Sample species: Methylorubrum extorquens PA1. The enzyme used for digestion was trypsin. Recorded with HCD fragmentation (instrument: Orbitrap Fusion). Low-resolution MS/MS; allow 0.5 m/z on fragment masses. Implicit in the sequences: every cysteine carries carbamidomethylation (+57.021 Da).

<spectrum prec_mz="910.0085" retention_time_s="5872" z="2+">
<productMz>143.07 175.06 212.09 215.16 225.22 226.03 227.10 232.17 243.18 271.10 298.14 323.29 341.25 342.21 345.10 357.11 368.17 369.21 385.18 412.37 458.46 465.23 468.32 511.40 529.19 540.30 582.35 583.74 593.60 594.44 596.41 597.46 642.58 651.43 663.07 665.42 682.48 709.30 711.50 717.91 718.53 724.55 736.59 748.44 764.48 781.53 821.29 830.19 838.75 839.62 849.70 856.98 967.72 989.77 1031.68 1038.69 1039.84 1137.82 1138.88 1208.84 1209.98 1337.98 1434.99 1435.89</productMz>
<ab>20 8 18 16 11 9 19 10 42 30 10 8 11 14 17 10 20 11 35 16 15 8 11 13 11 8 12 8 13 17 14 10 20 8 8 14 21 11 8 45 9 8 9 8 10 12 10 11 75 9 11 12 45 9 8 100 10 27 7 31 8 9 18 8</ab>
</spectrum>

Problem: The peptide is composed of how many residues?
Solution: 18 residues long.

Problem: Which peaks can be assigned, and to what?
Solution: 175.06 y(1) +R, 232.17 y(2) +G, 345.10 y(3) +L, 458.46 y(4) +L, 642.58 y(6) +LA, 838.75 y(8) +PV, 967.72 y(9) +E, 1038.69 y(10) +A, 1137.82 y(11) +V, 1208.84 y(12) +A, 1337.98 y(13) +E, 1434.99 y(14) +P, 717.91 y(14)++, 143.07 b(2) +AA, 271.10 b(3) +Q, 385.18 b(4) +N, 682.48 b(7) +PEA, 781.53 b(8) +V, 215.16 y(2)-NH3, 511.40 y(5)-H2O, 724.55 y(7)-NH3, 368.17 b(4)-NH3, 465.23 b(5)-NH3, 594.44 b(6)-NH3, 665.42 b(7)-NH3, 764.48 b(8)-NH3, 243.18 a(3), 839.62 y(8) iso1, 1039.84 y(10) iso1, 1138.88 y(11) iso1, 1209.98 y(12) iso1, 1435.89 y(14) iso1

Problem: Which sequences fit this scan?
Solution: AAQNPEAVAEPVLALLGR 99%

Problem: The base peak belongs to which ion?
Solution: The ion observed at m/z 1038.69 is y(10). It represents the last 10 residues (AEPVLALLGR), charge 1+.